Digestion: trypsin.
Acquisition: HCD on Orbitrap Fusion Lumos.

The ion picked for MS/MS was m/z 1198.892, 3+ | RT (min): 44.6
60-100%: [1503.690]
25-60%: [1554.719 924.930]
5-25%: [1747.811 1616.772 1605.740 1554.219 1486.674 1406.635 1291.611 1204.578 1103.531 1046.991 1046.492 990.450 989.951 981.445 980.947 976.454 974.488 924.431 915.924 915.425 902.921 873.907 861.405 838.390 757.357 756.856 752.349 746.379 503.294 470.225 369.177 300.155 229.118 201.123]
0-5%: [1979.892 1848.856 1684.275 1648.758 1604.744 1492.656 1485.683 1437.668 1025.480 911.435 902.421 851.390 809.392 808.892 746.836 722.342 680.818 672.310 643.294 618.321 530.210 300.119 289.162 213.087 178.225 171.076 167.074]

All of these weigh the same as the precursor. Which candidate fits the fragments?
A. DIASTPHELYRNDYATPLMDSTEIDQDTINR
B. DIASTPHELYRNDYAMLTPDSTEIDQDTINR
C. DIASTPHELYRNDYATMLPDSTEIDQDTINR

Candidate C. b and y ions with a match: 23 for A, 24 for B and 29 for C.

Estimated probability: 0.99
Fragment assignments:
* 1503.69 = y13
* 924.93 = y16^2+
* 1554.72 = y26^2+ iso1
* 915.92 = b16-NH3^2+
* 924.43 = b16^2+
* 1291.61 = y11
* 746.38 = y6
* 990.45 = b17^2+ iso1
* 1046.99 = b18^2+ iso1
* 861.41 = y7
* 201.12 = a2
* 915.43 = b16-H2O^2+
* 503.29 = y4
* 981.45 = b17-NH3^2+
* 752.35 = y13^2+
* 229.12 = b2
* 989.95 = b17^2+
* 974.49 = y8
* 1554.22 = y26^2+
* 300.16 = b3
* 1616.77 = y14
* 1406.64 = y12
* 873.91 = b15^2+
* 1046.49 = b18^2+
* 1103.53 = y9
* 1204.58 = y10
* 470.23 = b5-H2O
* 980.95 = b17-H2O^2+
* 757.36 = b13^2+ iso1
* 1486.67 = y13-NH3
* 1747.81 = y15
* 838.39 = b14^2+
* 756.86 = b13^2+
* 369.18 = b4-H2O
* 1848.86 = y16
* 809.39 = y14^2+ iso1
* 1485.68 = y13-H2O
* 722.34 = b7
* 300.12 = int(PDS)
* 1604.74 = y27^2+
* 851.39 = b8
* 808.89 = y14^2+
* 530.21 = int(PDSTE)
* 213.09 = int(PD)
* 289.16 = y2
* 618.32 = y5
* 643.29 = int(PDSTEI)